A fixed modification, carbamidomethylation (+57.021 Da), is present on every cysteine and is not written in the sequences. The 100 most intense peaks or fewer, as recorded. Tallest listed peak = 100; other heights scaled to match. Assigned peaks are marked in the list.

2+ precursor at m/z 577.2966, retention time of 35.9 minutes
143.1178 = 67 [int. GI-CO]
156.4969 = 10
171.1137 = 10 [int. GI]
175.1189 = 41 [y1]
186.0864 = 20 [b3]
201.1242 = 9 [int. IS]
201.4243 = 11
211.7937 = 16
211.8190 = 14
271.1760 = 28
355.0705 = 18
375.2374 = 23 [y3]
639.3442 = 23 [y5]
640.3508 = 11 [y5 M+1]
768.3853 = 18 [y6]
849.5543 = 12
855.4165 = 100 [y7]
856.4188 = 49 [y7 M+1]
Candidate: GAGISETYTVR
Posterior probability: 99%
Other possibilities: none found
Formula: C49H80N14O18; Calculated monoisotopic mass: 1152.5775 Da; Mass error: +1.0 ppm; Matched intensity: 77%; Bonds covered: 6 of 10; Source protein: Large ribosomal subunit protein bL19 (rplS, Q833P5); Precursor neutral mass: 1152.579 Da; Residues the ladder does not order: G1-G3, T7-Y8, T9-V10

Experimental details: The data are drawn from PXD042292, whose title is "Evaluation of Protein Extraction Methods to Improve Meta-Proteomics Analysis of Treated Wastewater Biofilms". The study compares protein extraction methods for metaproteomics of reclaimed water biofilms. Six methods (B-PER, RIPA, PreOmics, SDS, AllPrep, Urea) were tested on a mixed culture of four bacteria, and the best four were then applied to non-chlorinated and chlorinated treated wastewater effluent biofilms. Protease: trypsin. MS instrument: Q Exactive HF.